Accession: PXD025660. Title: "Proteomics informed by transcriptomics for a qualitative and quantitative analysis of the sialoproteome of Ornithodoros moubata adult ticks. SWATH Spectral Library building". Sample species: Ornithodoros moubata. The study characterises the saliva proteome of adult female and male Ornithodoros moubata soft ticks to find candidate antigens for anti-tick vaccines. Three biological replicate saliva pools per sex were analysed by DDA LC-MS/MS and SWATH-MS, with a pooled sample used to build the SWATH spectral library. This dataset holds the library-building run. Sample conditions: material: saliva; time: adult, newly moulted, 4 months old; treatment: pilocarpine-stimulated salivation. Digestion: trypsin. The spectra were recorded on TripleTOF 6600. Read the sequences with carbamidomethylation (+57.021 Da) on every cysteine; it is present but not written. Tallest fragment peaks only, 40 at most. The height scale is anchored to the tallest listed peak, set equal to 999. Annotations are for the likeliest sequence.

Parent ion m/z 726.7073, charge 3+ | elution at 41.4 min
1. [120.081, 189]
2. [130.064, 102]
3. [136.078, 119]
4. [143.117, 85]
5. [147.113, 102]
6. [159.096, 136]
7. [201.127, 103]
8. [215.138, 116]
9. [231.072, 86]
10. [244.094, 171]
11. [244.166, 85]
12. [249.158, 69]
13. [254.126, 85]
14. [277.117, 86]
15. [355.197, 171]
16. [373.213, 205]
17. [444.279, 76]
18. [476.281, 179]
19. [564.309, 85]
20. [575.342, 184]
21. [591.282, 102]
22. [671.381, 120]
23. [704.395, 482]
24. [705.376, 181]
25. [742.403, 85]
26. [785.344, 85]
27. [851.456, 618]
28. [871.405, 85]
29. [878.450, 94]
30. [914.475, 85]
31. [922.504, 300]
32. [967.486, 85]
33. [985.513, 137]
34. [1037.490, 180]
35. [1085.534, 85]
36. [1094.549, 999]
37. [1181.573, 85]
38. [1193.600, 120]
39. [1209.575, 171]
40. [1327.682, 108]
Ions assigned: 120.081 (imm(F)); 215.138 (int TL); 244.094 (int AGD); 277.117 (int FE); 355.197 (b4-H2O); 373.213 (b4); 476.281 (y4); 575.342 (y5); 671.381 (b7); 704.395 (y6); 742.403 (b8); 851.456 (y7); 914.475 (b10); 922.504 (y8); 967.486 (b11-H2O); 985.513 (b11); 1037.490 (y9); 1094.549 (y10); 1193.600 (y11); 1327.682 (b15)
Proposed sequence: ASTLVQAAGDAVGDAFEVSTIR 99%
Formula: C93H152N26O34
Calculated monoisotopic mass: 2177.0964 Da
Share of listed intensity explained: 70%
Protein match: Cytosol aminopeptidase domain-containing protein (A0A1Z5L5H8)
Location: 409-430
Organism: Ornithodoros moubata
Stretches of unproven order: A1-L4, V5-A7, G9-D10, S19-R22